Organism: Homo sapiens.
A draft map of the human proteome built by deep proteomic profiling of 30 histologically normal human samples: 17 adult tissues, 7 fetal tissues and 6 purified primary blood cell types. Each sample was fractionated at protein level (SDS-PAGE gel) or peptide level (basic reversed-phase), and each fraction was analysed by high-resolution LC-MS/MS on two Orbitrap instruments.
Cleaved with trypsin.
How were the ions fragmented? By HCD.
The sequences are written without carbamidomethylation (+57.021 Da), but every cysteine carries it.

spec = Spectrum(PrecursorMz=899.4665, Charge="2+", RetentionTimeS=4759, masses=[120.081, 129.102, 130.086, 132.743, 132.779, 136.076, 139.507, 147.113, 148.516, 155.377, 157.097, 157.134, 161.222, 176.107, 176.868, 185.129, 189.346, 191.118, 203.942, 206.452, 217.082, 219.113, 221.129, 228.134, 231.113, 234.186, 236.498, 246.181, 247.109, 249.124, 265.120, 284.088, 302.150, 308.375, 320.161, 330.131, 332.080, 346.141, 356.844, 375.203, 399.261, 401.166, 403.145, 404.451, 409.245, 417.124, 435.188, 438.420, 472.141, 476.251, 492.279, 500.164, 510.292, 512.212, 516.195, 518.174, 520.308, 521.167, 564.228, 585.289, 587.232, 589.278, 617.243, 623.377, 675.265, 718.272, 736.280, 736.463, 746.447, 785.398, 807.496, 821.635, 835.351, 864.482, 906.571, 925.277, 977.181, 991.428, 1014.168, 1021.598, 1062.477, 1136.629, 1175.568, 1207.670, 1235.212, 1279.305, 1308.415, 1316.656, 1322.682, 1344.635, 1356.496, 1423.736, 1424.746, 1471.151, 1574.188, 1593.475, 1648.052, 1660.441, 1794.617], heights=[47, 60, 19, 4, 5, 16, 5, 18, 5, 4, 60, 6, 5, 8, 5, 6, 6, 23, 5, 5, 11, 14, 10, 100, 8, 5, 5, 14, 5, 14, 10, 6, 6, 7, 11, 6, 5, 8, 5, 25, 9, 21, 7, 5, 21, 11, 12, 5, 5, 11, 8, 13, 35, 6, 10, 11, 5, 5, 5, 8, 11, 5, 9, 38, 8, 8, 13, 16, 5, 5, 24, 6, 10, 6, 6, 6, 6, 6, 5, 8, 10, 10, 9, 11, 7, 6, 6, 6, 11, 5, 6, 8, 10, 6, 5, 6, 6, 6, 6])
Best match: [Carbamyl]-IAFTDADDVAILTYVK, probability 0.99
Mods: carbamylation on the N-terminus
Theoretical neutral mass: 1796.9196 Da
Explained intensity: 69%
Cleavages seen: 15 of 15
Neutral mass: 1796.918 Da
Residues whose order the peaks leave open: none
Peak labels: 147.113 -> y1 | 246.181 -> y2 | 409.245 -> y3 | 510.292 -> y4 | 623.377 -> y5 | 736.463 -> y6 | 807.496 -> y7 | 906.571 -> y8 | 1021.598 -> y9 | 1136.629 -> y10 | 1207.670 -> y11 | 1322.682 -> y12 | 1423.736 -> y13 | 157.097 -> b1 | 228.134 -> b2 | 375.203 -> b3 | 476.251 -> b4 | 991.428 -> b9 | 1062.477 -> b10 | 1175.568 -> b11 | 130.086 -> y1-NH3 | 492.279 -> y4-H2O | 129.102 -> a1 | 157.134 -> internal AI-CO | 185.129 -> internal AI | 191.118 -> internal AF-CO | 217.082 -> internal TD | 219.113 -> internal AF | 221.129 -> internal FT-CO | 231.113 -> internal FT-H2O | 247.109 -> internal TY-H2O | 249.124 -> internal FT | 265.120 -> internal TY | 302.150 -> internal AFT-H2O | 320.161 -> internal AFT | 330.131 -> internal DDV | 399.261 -> internal AILT | 401.166 -> internal ADDV | 403.145 -> internal TDAD | 417.124 -> internal DADD | 435.188 -> internal AFTD | 120.081 -> immonium F | 136.076 -> immonium Y | 1424.746 -> y13 isotope